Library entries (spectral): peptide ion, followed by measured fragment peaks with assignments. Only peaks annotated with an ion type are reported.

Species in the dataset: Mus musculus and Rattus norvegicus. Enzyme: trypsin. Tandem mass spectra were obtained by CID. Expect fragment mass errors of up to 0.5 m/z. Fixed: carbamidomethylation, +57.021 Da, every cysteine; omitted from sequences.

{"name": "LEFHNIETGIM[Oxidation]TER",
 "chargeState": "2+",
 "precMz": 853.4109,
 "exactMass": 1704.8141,
 "msms": [[1180.63, 62.4, "y10 M+1"], [1179.62, 66.5, "y10"], [1154.75, 11.3, "b10"], [1066.55, 36.0, "y9 M+1"], [1065.57, 56.3, "y9"], [984.61, 12.9, "b8"], [953.52, 54.3, "y8 M+1"], [952.46, 100.0, "y8"], [934.44, 13.0, "y8-H2O"], [883.44, 18.7, "b7"], [824.46, 26.0, "y7 M+1"], [823.44, 55.8, "y7"], [755.43, 26.1, "b6 M+1"], [754.49, 49.0, "b6"], [737.40, 16.6, "b6-NH3"], [732.64, 75.6, "y12²⁺"], [726.37, 13.7, "a6"], [722.36, 31.8, "y6"], [665.23, 8.3, "y5"], [642.32, 19.5, "b5 M+1"], [641.36, 46.3, "b5"], [624.28, 18.8, "b5-NH3"], [613.33, 8.4, "a5"], [552.24, 14.1, "y4"], [528.29, 10.3, "b4 M+1"], [527.26, 22.0, "b4"], [499.27, 12.2, "a4"]]}
Confidence in the match: very strong